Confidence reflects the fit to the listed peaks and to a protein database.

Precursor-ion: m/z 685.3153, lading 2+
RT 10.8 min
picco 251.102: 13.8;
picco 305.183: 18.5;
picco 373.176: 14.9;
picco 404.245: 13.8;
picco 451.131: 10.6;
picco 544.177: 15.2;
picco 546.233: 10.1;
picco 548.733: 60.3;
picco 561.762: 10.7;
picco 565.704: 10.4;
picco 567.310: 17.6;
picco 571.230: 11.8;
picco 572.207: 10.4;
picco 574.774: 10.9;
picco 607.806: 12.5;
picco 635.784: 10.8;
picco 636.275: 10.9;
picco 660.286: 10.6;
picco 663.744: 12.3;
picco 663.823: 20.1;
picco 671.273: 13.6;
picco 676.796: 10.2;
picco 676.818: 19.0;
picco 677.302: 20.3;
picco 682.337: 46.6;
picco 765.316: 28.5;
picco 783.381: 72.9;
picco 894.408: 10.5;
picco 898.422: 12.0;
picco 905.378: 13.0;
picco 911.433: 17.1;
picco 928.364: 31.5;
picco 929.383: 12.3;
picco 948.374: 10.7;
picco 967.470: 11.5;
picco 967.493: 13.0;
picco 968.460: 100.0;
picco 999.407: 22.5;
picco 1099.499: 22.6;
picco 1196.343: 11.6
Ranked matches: {"VGNMGQTN(deam)YVASK": "confident"}
Modifications: deamidation on N8
Elemental formula: C57H92N16O21S
Calculated mass: 1368.6344 Da
Precursor mass error: -13.4 ppm
Share of listed intensity explained: 45%
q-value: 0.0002
Measured neutral mass: 1368.616 Da
Labelled peaks: y9 = 968.460, y7 = 783.381, y6 = 682.337, y10 = 1099.499, y3 = 305.183, y5 = 567.310, y8 = 911.433, y4 = 404.245, b7-NH3 = 671.273, y12²⁺ = 635.784, b9-H2O = 948.374, y8-NH3 = 894.408, p-NH3²⁺ = 676.796

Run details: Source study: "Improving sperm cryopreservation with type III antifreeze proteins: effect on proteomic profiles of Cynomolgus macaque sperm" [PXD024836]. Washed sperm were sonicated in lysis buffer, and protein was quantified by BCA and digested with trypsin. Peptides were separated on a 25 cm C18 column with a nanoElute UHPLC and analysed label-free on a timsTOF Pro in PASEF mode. The proteins were cleaved with trypsin. Instrument | timsTOF Pro.